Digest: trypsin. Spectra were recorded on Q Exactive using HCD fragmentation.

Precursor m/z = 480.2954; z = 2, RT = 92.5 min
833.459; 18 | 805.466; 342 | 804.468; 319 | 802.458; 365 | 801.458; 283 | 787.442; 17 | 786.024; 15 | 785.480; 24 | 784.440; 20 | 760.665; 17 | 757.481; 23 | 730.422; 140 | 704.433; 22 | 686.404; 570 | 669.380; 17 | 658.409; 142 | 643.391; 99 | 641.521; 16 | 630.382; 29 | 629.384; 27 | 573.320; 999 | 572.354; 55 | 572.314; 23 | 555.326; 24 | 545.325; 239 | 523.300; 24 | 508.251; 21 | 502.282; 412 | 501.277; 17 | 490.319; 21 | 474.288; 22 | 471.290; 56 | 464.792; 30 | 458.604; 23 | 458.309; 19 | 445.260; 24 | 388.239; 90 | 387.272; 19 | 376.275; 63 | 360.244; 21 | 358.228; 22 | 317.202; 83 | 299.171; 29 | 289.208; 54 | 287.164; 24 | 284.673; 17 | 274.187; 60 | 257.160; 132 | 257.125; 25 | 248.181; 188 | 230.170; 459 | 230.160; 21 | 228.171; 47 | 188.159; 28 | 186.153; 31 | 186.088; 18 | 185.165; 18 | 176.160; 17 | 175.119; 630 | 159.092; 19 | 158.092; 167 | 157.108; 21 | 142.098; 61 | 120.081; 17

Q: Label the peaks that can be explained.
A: y1 = 175.119 | y2 = 274.187 | y3 = 387.272 | y4 = 458.309 | y5 = 572.354 | y6 = 643.391 | b1 = 317.202 | b2 = 388.239 | b3 = 502.282 | b4 = 573.320 | b5 = 686.404 | y1-18 = 157.108 | y1-17 = 158.092 | y2-17 = 257.160 | y5-17 = 555.326 | b5-17 = 669.380 | a1 = 289.208 | a2 = 360.244 | a3 = 474.288 | a4 = 545.325 | a5 = 658.409 | precursor-18^2 = 471.290 | AN internal = 186.088 | ANA internal = 257.125 | NAL internal = 299.171 | intact tag = 230.170

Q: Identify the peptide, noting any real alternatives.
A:
1. (tmt)-SANALVR: secure, 99%

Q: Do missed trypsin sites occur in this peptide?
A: Missed sites: 0.

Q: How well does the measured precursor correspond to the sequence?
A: By calculation the m/z is 480.2954, which means an error of 0.0 ppm.